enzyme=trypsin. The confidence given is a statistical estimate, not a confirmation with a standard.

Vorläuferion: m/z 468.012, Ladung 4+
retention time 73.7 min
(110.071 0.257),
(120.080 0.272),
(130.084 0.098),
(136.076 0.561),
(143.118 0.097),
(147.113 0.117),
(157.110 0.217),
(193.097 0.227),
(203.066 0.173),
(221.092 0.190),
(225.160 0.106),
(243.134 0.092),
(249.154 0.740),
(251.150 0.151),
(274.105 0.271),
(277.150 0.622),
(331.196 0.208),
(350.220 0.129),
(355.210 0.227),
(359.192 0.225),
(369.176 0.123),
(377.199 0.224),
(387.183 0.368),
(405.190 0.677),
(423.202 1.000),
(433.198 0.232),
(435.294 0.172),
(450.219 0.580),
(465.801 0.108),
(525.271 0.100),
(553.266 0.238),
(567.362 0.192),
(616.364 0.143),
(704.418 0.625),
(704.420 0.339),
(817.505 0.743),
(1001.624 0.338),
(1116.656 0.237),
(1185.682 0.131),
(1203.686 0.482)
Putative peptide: YLEFISDAIIHVLHAK - confident, 99%
Chemical formula: C89H137N21O23; Monoisotopic mass: 1868.0196 Da; Cleavages seen: 10 of 15; Neutral mass: 1868.019 Da
Peak annotations:
110.07  imm. H
120.08  imm. F
136.08  imm. Y
147.11  y1
203.07  internal-SD
243.13  internal-LE
251.15  internal-IH
274.11  internal-SDA
350.22  internal-IHV
355.21  y3
465.80  y8++
525.27  a4
553.27  b4
567.36  y5
704.42  y6
817.51  y7
1001.62  y9
1116.66  y10
1185.68  y11-H2O
1203.69  y11